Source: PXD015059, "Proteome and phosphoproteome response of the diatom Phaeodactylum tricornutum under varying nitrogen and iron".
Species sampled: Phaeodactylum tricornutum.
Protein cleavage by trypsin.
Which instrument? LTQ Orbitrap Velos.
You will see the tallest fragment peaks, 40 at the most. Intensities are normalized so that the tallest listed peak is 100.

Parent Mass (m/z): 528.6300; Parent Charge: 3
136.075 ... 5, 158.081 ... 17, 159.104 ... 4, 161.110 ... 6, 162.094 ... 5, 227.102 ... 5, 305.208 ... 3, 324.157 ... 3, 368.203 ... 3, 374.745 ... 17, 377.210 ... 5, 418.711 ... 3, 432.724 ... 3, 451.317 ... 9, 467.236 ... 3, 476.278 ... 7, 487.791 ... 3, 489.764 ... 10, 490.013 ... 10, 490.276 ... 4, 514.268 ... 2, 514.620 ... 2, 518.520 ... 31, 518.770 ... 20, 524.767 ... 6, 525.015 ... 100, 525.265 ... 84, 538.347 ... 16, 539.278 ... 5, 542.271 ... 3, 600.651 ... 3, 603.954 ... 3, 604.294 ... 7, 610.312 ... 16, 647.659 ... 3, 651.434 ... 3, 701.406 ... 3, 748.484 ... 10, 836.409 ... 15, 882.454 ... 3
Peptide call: (+304.21)-SM(+15.99)APEPLSK(+304.21) (90%)
Mods: an iTRAQ 8-plex tag on the N-terminus, oxidation on M2 and an iTRAQ 8-plex tag on K9
Elemental formula: C55[13C]14H118N16[15N]2O21S
Error: -10.6 ppm
Share of listed intensity explained: 21%
Species: Phaeodactylum tricornutum
Precursor neutral mass: 1582.868 Da
Explained peaks: y(4)²⁺ (374.745), y(1) (451.317), y(6)²⁺ (487.791), y(2) (538.347), b(2) (539.278), b(3) (610.312), y(3) (651.434), y(4) (748.484), b(5) (836.409)